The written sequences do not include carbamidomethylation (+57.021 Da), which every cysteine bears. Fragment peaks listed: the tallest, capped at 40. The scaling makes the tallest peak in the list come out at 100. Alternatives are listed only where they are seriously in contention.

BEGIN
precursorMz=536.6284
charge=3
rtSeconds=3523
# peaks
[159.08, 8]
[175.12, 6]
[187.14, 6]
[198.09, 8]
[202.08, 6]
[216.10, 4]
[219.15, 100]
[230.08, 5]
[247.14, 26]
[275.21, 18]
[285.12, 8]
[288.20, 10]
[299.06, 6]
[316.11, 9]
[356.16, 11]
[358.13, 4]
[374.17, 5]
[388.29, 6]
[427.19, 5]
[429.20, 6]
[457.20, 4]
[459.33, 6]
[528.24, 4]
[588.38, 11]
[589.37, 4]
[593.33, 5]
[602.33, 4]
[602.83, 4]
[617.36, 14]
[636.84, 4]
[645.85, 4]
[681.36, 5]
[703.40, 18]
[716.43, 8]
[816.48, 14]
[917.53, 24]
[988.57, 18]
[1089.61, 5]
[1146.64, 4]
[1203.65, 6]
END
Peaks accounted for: none made
Likeliest peptide: no peptide assigned
Measured neutral mass: 1606.863 Da

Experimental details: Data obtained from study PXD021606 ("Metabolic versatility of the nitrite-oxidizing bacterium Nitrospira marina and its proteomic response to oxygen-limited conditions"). Taxon: Nitrospira marina Nb-295. Conditions of this sample: strain: Nb-295; material: cells. Proteins were subjected to digestion with trypsin. Source instrument: Q Exactive.